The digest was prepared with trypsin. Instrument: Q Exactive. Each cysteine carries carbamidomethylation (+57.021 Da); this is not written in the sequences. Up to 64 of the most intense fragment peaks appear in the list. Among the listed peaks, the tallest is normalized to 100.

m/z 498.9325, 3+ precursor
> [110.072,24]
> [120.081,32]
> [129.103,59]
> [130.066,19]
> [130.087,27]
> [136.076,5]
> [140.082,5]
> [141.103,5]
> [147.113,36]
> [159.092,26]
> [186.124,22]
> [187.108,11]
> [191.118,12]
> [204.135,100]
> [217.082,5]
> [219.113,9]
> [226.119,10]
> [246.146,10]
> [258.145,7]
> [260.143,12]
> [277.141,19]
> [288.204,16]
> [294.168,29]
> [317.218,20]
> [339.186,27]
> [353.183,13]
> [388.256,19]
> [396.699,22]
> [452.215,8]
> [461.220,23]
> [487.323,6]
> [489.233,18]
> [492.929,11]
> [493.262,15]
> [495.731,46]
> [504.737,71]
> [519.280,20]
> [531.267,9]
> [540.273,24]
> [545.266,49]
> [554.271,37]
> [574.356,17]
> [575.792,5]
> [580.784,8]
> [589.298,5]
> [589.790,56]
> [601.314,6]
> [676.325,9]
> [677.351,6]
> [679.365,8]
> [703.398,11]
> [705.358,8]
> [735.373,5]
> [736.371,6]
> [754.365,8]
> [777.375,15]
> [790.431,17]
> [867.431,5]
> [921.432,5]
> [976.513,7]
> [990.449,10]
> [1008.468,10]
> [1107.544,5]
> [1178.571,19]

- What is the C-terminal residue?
  Lysine, symbol K.

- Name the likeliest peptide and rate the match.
  #1 HRPQWSESVAIGK, high

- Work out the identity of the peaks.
  147.113 -> y1+, 204.135 -> y2+, 317.218 -> y3+, 388.256 -> y4+, 487.323 -> y5+, 574.356 -> y6+, 703.398 -> y7+, 790.431 -> y8+, 976.513 -> y9+, 601.314 -> y11++, 679.365 -> y12++, 294.168 -> b2+, 519.280 -> b4+, 260.143 -> b4++, 705.358 -> b5+, 353.183 -> b5++, 396.699 -> b6++, 921.432 -> b7+, 461.220 -> b7++, 1008.468 -> b8+, 504.737 -> b8++, 1107.544 -> b9+, 554.271 -> b9++, 1178.571 -> b10+, 589.790 -> b10++, 129.103 -> y1-H2O+, 130.087 -> y1-NH3+, 186.124 -> y2-H2O+, 187.108 -> y2-NH3+, 277.141 -> b2-NH3+, 452.215 -> b7-H2O++, 990.449 -> b8-H2O+, 495.731 -> b8-H2O++, 545.266 -> b9-H2O++, 580.784 -> b10-H2O++, 492.929 -> precursor-H2O+++, 493.262 -> precursor-NH3+++, 217.082 -> SE internal, 226.119 -> PQ internal, 258.145 -> SVA internal, 110.072 -> imm. H, 159.092 -> imm. W

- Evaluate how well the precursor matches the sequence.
  That is an error of +1.2 ppm, since the calculated m/z is 498.9319.

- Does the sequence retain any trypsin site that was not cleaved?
  Zero missed sites.